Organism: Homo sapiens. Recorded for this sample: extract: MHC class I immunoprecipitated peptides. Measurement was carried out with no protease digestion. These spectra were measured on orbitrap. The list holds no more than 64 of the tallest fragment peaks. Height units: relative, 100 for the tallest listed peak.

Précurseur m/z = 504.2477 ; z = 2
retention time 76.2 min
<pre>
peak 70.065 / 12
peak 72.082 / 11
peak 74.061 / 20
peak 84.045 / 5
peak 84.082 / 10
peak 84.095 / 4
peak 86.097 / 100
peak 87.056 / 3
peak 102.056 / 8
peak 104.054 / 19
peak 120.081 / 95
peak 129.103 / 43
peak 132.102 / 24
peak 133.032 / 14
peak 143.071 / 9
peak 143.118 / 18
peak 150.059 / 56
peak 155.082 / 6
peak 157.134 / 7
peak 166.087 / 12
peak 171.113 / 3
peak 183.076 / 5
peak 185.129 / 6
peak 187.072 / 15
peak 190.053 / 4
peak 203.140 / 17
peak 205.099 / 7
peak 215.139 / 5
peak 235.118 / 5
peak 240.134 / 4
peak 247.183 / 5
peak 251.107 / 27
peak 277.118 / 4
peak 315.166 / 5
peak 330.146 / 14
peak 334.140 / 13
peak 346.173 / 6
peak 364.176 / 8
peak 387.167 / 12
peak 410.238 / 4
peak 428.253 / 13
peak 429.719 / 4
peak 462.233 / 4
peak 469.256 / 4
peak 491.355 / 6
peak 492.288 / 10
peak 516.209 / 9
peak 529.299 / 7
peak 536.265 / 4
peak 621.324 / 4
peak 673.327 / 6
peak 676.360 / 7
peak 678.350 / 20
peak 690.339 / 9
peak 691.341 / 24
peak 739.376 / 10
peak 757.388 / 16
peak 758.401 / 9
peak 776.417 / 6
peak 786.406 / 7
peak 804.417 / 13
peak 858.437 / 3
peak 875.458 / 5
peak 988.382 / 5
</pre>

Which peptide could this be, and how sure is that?
[-17.0265]-QAFGEKITM
Certainty: 0.99

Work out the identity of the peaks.
74.06 → Imm-T
84.05 → a1
84.08 → Imm-K-17
86.10 → Imm-L/I
102.06 → Imm-E
104.05 → Imm-M
120.08 → Imm-F
150.06 → y1
155.08 → a2
183.08 → b2
187.07 → int. GE
205.10 → int. FG
215.14 → int. IT
251.11 → y2
315.17 → int. GEK
330.15 → b3
334.14 → int. FGE
387.17 → b4
428.25 → int. GEKI
429.72 → b8^2
462.23 → int. FGEK
492.29 → y4
516.21 → b5
621.32 → y5
678.35 → y6
739.38 → b7-18
757.39 → b7
858.44 → b8

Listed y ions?
y1, y2, y4, y5 and y6.

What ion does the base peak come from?
You are looking at Imm-L/I at m/z 86.097, which corresponds to the immonium ion of leucine or isoleucine.

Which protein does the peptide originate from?
Syntenin-1 (SDCBP, O00560), residues 180 to 188.